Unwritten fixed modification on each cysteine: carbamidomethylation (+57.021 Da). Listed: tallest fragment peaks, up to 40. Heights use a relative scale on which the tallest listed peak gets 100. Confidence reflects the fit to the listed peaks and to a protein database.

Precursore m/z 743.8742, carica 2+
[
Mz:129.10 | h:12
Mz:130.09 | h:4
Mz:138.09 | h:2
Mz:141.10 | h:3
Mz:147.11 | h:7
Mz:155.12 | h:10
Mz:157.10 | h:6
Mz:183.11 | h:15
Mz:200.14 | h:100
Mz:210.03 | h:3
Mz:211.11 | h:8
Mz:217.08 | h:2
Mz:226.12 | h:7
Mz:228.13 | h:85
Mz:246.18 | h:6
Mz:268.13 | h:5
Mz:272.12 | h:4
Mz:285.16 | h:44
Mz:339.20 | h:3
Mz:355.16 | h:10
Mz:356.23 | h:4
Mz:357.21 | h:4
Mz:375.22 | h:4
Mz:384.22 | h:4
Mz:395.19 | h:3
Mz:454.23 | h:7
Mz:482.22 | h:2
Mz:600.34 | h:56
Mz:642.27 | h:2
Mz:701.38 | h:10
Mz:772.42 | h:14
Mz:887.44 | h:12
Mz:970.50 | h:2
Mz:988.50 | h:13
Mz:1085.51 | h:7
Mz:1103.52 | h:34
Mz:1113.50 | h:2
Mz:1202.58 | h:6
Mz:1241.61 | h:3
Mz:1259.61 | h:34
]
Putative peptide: NLGVDTDATPQEVK
Estimated probability: 0.99
Alternative assignments: n/a
PTMs: none; Error: +1.8 ppm; Share of listed intensity explained: 92%; Bond coverage: 11 of 13; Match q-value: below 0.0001; Protein: Dnaj-like protein (LtaPh_3011400, A0A640KMY6); Protein's organism: Leishmania tarentolae; Observed mass: 1485.734 Da; Residues whose order the peaks leave open: N1-L2, P10-Q11
Annotation: 129.10: y1-H2O | 130.09: y1-NH3 | 147.11: y1 | 157.10: internal GV | 200.14: a2 | 211.11: b2-NH3 | 217.08: internal DT | 226.12: internal PQ | 228.13: b2 | 246.18: y2 | 268.13: b3-NH3 | 272.12: internal GVD | 285.16: b3 | 355.16: internal PQE | 356.23: a4 | 357.21: y3-H2O | 375.22: y3 | 384.22: b4 | 454.23: internal PQEV | 482.22: b5-NH3 | 600.34: y5 | 701.38: y6 | 772.42: y7 | 887.44: y8 | 988.50: y9 | 1085.51: y10-H2O | 1103.52: y10 | 1202.58: y11 | 1241.61: y12-H2O | 1259.61: y12

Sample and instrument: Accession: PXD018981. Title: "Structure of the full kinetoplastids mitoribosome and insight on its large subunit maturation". Organisms in this study: Leishmania tarentolae and Trypanosoma cruzi cruzi. Proteolytic enzyme: trypsin. Spectra from Q Exactive, fragmentation method HCD.